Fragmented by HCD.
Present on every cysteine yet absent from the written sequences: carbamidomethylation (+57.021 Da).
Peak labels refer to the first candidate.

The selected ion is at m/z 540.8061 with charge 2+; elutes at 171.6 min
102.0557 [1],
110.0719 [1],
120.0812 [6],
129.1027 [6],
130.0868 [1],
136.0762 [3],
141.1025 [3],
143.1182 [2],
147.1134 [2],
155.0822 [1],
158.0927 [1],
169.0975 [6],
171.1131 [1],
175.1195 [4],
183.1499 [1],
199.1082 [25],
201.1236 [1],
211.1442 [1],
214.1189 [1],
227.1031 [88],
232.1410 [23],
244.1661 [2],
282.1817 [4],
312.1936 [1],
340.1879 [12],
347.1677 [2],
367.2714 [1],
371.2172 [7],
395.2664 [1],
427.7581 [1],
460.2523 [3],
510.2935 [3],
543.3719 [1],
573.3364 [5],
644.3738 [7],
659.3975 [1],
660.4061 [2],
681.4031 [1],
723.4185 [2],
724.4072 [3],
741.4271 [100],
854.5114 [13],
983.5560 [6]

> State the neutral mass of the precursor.
1079.598 Da, where the mass equals 2 times (m/z − 1.00728).

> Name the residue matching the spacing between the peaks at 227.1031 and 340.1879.
Difference 113.0848, in line with leucine or isoleucine (L/I) (residue mass 113.0841).

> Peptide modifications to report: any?
No, there is none to report.

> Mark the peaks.
y1+ +R (175.1195) | y2+ +G (232.1410) | y3+ +D (347.1677) | y4+ +L (460.2523) | y5+ +L (573.3364) | y6+ +A (644.3738) | y7+ +P (741.4271) | y7++ (371.2172) | y8+ +I (854.5114) | y8++ (427.7581) | y9+ +E (983.5560) | b2+ +PE (227.1031) | b3+ +I (340.1879) | y1-NH3+ (158.0927) | y7-H2O+ (723.4185) | y7-NH3+ (724.4072) | a2+ (199.1082) | a3+ (312.1936) | internal PA-CO (141.1025) | internal PA (169.0975) | internal IP-CO (183.1499) | internal IP (211.1442) | internal IPA (282.1817) | internal IPAL (395.2664) | internal PALLD (510.2935) | immonium E (102.0557)

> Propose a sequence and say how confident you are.
PEIPALLDGR 99%

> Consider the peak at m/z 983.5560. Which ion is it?
m/z: 983.5560 | Ion: y9+ | Description: the last 9 residues (EIPALLDGR), charge 1+

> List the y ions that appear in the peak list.
y1, y2, y3, y4, y5, y6, y7, y8 and y9.